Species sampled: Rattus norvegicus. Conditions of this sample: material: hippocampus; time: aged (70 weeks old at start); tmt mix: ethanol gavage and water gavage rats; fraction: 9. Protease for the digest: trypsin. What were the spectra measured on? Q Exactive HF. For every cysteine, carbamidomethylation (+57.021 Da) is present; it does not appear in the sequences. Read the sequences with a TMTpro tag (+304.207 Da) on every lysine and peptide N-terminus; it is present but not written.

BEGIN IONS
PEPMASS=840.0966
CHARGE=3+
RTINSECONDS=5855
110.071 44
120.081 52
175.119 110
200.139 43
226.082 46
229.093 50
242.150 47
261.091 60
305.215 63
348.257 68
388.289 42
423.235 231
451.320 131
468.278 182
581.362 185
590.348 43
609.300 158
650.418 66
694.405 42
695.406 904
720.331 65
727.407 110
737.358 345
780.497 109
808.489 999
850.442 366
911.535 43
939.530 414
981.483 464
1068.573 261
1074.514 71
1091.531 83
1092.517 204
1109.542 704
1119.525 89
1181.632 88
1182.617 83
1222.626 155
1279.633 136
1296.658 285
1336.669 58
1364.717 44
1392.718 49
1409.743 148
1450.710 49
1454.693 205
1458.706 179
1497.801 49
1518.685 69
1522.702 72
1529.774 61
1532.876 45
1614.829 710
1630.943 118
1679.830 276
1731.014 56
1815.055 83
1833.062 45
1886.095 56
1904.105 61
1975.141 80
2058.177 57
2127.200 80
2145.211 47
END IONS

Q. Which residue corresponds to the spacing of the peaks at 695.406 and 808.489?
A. The gap equals 113.083 and corresponds to leucine or isoleucine (L/I), which has a residue mass of 113.084.

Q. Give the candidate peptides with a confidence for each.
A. YLNLMENNIQMIQADTFR
Assignment confidence: 99%
Runners-up: nothing close

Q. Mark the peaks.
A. 808.489 is b4 | 695.406 is b3 | 1109.542 is y9 | 981.483 is y8 | 939.530 is b5 | 850.442 is y7 | 737.358 is y6 | 1296.658 is b8 | 1068.573 is b6 | 423.235 is y3 | 1092.517 is y9-NH3 | 581.362 is b2 | 468.278 is b1 | 609.300 is y5 | 1222.626 is y10 | 1409.743 is b9 | 1279.633 is b8-NH3 | 175.119 is y1 | 780.497 is a4 | 1091.531 is y9-H2O | 1182.617 is b7 | 720.331 is y6-NH3 | 305.215 is intact tag | 261.091 is int(ME) | 1336.669 is y11 | 120.081 is imm. F | 229.093 is int(NN) | 1392.718 is b9-NH3 | 1450.710 is y12 | 242.150 is int(IQ) | 911.535 is a5